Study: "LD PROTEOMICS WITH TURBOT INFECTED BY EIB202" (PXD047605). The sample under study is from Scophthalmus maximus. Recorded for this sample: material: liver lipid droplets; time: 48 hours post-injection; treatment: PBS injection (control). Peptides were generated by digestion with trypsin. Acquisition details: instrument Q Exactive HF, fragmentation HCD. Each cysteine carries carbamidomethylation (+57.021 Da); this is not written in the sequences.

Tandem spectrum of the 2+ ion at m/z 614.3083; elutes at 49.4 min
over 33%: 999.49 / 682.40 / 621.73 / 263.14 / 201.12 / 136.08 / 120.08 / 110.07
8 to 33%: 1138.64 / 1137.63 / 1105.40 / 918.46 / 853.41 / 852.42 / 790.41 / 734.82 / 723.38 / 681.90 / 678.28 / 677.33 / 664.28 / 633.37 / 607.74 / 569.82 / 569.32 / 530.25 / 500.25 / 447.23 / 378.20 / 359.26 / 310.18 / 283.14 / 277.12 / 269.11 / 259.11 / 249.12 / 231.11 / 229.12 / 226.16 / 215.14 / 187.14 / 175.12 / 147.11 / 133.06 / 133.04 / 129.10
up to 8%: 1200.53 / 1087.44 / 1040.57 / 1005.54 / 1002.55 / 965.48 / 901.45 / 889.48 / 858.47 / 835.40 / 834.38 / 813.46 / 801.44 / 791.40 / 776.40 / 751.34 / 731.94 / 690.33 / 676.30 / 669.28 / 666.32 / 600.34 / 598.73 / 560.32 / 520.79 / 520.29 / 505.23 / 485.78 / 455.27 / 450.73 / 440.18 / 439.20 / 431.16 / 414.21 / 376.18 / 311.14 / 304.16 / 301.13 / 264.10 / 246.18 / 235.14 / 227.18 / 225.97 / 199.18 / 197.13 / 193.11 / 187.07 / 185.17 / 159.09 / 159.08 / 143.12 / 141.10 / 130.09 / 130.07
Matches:
1. DIFEYIHYK: 99%
Monoisotopic mass: 1226.5972 Da
Precursor mass error: +4.0 ppm
Explained intensity: 36%
Bonds covered: 7 of 8
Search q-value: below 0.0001
Order not fixed by the main ion series: D1-I2
Peaks accounted for: 147.11 (y1); 310.18 (y2); 447.23 (y3); 560.32 (y4); 723.38 (y5); 852.42 (y6); 999.49 (y7); 500.25 (y7^2); 229.12 (b2); 376.18 (b3); 505.23 (b4); 129.10 (y1-H2O); 130.09 (y1-NH3); 835.40 (y6-NH3); 201.12 (a2); 414.21 (int. YIH); 440.18 (int. FEY); 110.07 (immonium H); 120.08 (immonium F); 136.08 (immonium Y)